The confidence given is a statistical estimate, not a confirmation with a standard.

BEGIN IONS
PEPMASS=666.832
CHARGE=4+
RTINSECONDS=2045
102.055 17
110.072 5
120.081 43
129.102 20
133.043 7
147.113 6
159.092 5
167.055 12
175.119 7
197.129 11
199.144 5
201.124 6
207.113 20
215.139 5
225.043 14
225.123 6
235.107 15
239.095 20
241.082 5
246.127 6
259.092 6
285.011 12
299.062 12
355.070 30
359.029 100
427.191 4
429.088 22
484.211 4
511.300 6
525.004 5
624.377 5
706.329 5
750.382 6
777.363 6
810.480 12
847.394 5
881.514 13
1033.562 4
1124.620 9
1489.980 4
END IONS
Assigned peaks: 102.055 (immonium E), 110.072 (immonium H), 120.081 (immonium F), 129.102 (y1-H2O), 133.043 (immonium C(cam)), 147.113 (y1), 207.113 (a2), 235.107 (b2), 427.191 (b7 2+), 511.300 (y4), 624.377 (y5), 706.329 (b6), 810.480 (y7), 881.514 (y8), 1124.620 (y10)
Top candidate: FSKVEDM(ox)AELTC(cam)LNEASVLHNLK - 90%
PTMs: oxidation on M7 and carbamidomethylation on C12
Molecular formula: C114H186N30O39S2
Monoisotopic mass: 2663.2935 Da
Cleavages seen: 9 of 22

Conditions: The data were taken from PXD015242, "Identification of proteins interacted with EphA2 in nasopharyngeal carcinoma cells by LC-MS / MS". The material is from Homo sapiens. Sample conditions: strain: 5-8F nasopharyngeal carcinoma cell line; material: cell lysate; health: nasopharyngeal carcinoma; extract: anti-EphA2 co-immunoprecipitate, SDS-PAGE in-gel tryptic digest. Digestion was done with trypsin. MS2 spectra: HCD, acquired on Q Exactive.